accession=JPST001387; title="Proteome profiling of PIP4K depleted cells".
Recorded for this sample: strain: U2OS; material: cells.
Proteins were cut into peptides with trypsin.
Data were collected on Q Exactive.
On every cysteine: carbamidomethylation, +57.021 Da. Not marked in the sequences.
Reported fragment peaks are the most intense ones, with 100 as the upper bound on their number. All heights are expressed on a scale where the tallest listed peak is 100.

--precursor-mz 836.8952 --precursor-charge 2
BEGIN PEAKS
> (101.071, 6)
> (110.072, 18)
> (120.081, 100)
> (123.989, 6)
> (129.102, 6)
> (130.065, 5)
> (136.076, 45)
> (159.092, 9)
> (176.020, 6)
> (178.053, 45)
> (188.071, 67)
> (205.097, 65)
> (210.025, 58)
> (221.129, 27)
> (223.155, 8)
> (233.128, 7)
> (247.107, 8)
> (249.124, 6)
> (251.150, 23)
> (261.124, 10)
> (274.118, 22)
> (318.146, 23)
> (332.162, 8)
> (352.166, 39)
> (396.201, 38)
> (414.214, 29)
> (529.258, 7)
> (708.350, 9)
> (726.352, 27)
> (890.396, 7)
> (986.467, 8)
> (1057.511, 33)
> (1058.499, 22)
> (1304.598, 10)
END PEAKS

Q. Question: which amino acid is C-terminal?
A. Tryptophan, symbol W.

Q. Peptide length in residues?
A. Its length is 13 residues.

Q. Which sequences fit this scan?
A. HLYPNTPYAYTFW
Posterior probability: 99%

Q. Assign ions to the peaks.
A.
y1+ 205.10
y2+ 352.17
b2+ 251.15
b3+ 414.21
b6+ 726.35
b8+ 986.47
b9+ 1057.51
b9++ 529.26
b3-H2O+ 396.20
b6-H2O+ 708.35
b11-NH3+ 1304.60
a2+ 223.16
int(TF-CO) 221.13
int(YP-CO) 233.13
int(TF) 249.12
int(YP) 261.12
int(PYA) 332.16
H immonium 110.07
F immonium 120.08
Y immonium 136.08
W immonium 159.09

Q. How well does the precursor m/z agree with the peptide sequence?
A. The error is +2.2 ppm, given a calculated m/z of 836.8934.

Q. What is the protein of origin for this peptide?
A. DNA repair nuclease/redox regulator APEX1 (APEX1, P27695), residues 255 to 267.